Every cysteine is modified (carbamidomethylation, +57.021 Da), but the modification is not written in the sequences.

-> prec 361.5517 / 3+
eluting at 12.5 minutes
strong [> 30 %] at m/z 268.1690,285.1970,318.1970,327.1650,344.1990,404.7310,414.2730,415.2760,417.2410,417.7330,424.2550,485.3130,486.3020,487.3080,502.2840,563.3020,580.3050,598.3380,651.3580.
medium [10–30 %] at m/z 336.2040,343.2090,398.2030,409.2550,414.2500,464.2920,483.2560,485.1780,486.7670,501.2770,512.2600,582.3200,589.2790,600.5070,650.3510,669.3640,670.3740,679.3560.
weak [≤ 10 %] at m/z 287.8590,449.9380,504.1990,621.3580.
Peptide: ATLKAPSAAPR - very likely
Modifications: none; Formula: C47H83N15O14; Precursor error: +8.2 ppm; Backbone bonds with an ion: 5 of 10; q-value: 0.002; Taxon: Chlamydomonas reinhardtii; Residues whose order the peaks leave open: A1-K4, A9-R11
Fragment ions: 268.1690 is b3-H2O, 327.1650 is internal APSA, 343.2090 is y3, 414.2500 is y4, 414.2730 is b4, 485.3130 is b5, 501.2770 is y5, 598.3380 is y6, 651.3580 is y7-H2O, 669.3640 is y7

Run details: Biological source: Chlamydomonas reinhardtii. Proteins were digested with trypsin. The instrument was Q Exactive.